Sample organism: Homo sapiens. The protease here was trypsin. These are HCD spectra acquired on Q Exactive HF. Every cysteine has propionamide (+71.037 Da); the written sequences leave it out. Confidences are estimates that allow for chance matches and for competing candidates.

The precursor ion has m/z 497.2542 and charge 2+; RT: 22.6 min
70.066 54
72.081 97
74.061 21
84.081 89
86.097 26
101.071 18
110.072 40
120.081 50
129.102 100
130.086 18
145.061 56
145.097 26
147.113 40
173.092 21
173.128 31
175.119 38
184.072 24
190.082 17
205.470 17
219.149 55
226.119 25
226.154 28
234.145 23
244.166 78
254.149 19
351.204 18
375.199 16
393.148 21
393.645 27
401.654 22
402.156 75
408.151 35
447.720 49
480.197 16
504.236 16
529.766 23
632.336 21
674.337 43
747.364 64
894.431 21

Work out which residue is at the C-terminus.
Residue: lysine (K).

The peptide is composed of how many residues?
The peptide is 9 residues long.

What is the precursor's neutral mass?
The calculation (m/z − 1.00728) × 2 returns 992.494 Da.

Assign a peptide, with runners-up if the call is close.
VFDKEGNGK (prob. 99%)

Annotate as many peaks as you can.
{"y1": 147.113, "y4": 375.199, "y5": 504.236, "y6": 632.336, "y7": 747.364, "y8": 894.431, "y8++": 447.720, "y1-H2O": 129.102, "y1-NH3": 130.086, "a2": 219.149, "immonium V": 72.081, "immonium K-NH3": 84.081, "immonium F": 120.081}

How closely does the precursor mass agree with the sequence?
Taking 497.2536 as the calculated m/z, the error equals +1.1 ppm.